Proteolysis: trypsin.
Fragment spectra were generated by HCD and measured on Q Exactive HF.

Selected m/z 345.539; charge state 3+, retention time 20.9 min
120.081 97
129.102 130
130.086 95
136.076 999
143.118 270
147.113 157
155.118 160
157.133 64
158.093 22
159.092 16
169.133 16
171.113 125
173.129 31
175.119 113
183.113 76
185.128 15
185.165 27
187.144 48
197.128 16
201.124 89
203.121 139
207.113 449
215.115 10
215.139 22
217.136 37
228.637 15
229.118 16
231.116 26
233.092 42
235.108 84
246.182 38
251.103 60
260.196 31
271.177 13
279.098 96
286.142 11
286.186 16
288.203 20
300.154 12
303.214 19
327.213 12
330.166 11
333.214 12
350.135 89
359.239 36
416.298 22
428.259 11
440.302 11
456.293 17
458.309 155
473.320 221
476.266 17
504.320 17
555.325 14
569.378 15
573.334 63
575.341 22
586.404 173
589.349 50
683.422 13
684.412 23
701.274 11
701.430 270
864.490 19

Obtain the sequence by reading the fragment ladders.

Precursor at m/z 345.539 and 3+, hence neutral mass 1033.595 Da.

y ions: C-terminus first, starting mass water plus a proton (19.018):
y1 147.113: +128.095 = K
y2 303.214: +156.101 = R
y3 416.298: +113.084 = L/I
y4 473.320: +57.022 = G
y5 586.404: +113.084 = L/I
y6 701.430: +115.026 = D
y7 864.490: +163.060 = Y
Taking the last y ion from MH+ leaves 170.11 = a mass that would fit A + V, or G + L/I

From these steps alone: <170.11>YDLGLRK. Mass does not tell L from I, so L stands for either.

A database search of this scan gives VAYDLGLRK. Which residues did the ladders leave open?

170.11: VA, 170.106 by calculation
Its calculated mass is 1033.592 Da, and the precursor gives 1033.595.

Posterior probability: 99%
Peaks accounted for:
mz,ion
129.102,y1-H2O
130.086,y1-NH3
136.076,immonium Y
143.118,a2
147.113,y1
171.113,b2
201.124,int(DL-CO)
207.113,int(AY-CO)
229.118,int(DL)
235.108,int(AY)
251.103,int(YD-CO)
279.098,int(YD)
286.142,int(DLG)
286.186,y2-NH3
303.214,y2
327.213,int(GLR)
350.135,int(AYD)
416.298,y3
456.293,y4-NH3
473.320,y4
569.378,y5-NH3
586.404,y5
683.422,y6-H2O
701.430,y6
864.490,y7